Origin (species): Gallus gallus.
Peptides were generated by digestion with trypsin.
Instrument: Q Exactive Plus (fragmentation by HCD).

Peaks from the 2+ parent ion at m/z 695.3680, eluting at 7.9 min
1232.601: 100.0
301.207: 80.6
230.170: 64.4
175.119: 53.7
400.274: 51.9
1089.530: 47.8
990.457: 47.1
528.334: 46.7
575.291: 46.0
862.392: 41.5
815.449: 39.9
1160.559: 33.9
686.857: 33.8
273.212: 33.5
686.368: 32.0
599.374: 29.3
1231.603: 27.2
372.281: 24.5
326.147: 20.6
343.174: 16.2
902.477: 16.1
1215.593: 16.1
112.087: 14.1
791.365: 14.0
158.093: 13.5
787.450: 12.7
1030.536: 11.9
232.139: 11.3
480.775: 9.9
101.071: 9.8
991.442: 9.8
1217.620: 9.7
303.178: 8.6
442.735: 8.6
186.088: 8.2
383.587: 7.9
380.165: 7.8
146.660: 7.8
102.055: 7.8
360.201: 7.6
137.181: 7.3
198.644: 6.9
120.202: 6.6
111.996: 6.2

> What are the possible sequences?
* [TMT6plex]-AVQASESQGQR 99%

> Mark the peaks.
101.071 -> immonium Q, 102.055 -> immonium E, 112.087 -> immonium R-NH3, 158.093 -> y1-NH3, 175.119 -> y1, 186.088 -> int. QG, 230.170 -> tag ion, 273.212 -> a1, 301.207 -> b1, 303.178 -> y2, 343.174 -> y3-NH3, 360.201 -> y3, 372.281 -> a2, 400.274 -> b2, 528.334 -> b3, 575.291 -> y5, 599.374 -> b4, 686.368 -> precursor-H2O^2, 686.857 -> precursor-NH3^2, 787.450 -> a6, 791.365 -> y7, 815.449 -> b6, 862.392 -> y8, 902.477 -> b7, 990.457 -> y9, 1030.536 -> b8, 1089.530 -> y10

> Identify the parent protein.
Calpain 7 (CAPN7, A0A8V0Z0N6), residues 193 to 203.

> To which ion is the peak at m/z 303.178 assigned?
The ion y2 gives the peak at m/z 303.178; it corresponds to the last 2 residues (QR), charge 1+.

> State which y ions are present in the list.
y1, y2, y3, y5, y7, y8, y9 and y10.